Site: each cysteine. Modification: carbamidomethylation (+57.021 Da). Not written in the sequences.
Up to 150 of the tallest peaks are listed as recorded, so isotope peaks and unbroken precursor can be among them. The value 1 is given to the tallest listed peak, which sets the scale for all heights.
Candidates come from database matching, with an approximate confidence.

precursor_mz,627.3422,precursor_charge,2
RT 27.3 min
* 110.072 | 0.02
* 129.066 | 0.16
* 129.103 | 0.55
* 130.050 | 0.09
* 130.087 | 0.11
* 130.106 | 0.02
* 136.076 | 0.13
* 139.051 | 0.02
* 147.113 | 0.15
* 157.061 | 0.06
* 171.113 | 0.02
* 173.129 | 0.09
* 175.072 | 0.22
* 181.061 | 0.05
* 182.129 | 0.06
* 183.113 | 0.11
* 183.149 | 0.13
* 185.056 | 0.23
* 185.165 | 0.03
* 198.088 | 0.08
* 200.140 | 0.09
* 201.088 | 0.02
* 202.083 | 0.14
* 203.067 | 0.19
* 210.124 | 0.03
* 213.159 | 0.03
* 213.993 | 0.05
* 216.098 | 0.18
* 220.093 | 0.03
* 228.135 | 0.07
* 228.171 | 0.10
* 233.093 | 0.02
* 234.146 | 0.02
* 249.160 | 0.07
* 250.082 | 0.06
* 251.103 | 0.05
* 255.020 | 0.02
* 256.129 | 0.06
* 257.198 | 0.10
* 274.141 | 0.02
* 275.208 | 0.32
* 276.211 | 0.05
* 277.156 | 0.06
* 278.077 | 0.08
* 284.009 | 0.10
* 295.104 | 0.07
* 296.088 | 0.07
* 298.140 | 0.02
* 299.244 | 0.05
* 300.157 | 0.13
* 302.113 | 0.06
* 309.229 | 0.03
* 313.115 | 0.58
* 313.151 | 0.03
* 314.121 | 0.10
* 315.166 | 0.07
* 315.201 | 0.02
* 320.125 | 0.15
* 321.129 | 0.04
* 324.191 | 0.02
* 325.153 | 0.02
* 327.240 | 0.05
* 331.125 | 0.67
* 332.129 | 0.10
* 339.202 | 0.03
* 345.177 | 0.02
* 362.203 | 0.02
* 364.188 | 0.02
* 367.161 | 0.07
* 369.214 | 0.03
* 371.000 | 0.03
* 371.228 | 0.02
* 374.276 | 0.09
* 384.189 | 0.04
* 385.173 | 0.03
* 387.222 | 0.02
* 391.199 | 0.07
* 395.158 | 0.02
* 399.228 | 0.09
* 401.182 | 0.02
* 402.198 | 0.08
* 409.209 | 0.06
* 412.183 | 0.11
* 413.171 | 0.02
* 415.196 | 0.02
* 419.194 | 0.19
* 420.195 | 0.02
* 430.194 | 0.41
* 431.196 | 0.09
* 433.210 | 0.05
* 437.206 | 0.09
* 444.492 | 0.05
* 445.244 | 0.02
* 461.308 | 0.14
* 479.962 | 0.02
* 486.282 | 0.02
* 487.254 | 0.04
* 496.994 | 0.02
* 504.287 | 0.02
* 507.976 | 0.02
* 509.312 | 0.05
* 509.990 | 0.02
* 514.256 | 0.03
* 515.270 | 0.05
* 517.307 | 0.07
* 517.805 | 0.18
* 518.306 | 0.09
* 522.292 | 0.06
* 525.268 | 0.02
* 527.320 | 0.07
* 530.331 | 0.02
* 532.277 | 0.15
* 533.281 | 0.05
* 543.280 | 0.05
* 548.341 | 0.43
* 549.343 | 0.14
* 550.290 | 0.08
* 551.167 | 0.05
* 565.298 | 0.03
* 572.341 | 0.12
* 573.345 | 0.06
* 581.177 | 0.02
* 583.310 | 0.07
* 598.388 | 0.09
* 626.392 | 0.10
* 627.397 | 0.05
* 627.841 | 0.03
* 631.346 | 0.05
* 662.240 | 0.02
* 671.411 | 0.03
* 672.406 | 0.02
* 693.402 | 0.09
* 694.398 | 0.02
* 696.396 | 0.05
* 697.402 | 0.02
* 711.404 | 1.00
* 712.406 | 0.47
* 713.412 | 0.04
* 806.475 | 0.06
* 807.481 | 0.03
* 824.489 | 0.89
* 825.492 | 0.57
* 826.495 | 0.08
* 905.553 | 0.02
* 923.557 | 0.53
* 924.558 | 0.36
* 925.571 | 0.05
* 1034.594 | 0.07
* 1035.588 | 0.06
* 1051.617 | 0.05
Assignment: DSQVIYSSVKK [0.99]
Chemical formula: C55H92N14O19; Precursor error: +2.8 ppm; Backbone bonds with an ion: 9 of 10; Protein match: Fc receptor-like protein 2 (FCRL2, Q96LA5); Neutral mass: 1252.670 Da; Order taken from the database: D1-S2
Matched peaks:
129.103	y1-H2O
130.087	y1-NH3
130.106	y1-H2O M+1
136.076	immonium Y
147.113	y1
175.072	a2
185.056	b2-H2O
185.165	int. VI-CO
198.088	int. SQ-H2O
200.140	int. QV-CO
203.067	b2
213.159	int. VI
216.098	int. SQ
228.135	int. QV
228.171	int. VK
233.093	int. YS-H2O
249.160	int. IY-CO
251.103	int. YS
256.129	int. SSV-H2O
257.198	y2-H2O
274.141	int. SSV
275.208	y2
276.211	y2 M+1
277.156	int. IY
313.115	b3-H2O
314.121	b3-H2O M+1
315.166	int. SQV
315.201	int. SVK
331.125	b3
332.129	b3 M+1
364.188	int. IYS
374.276	y3
402.198	a4
412.183	b4-H2O
413.171	b4-NH3
430.194	b4
431.196	b4 M+1
437.206	int. YSSV
461.308	y4
517.307	y9-H2O++
525.268	b5-H2O
530.331	y5-H2O
543.280	b5
548.341	y5
549.343	y5 M+1
711.404	y6
712.406	y6 M+1
713.412	y6 M+2
806.475	y7-H2O
807.481	y7-H2O M+1
824.489	y7
825.492	y7 M+1
826.495	y7 M+2
905.553	y8-H2O
923.557	y8
924.558	y8 M+1
1034.594	y9-NH3
1035.588	y9-NH3 M+1
1051.617	y9

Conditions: The sample under study is from Homo sapiens. The digesting enzyme was trypsin. Fragmentation mode: HCD.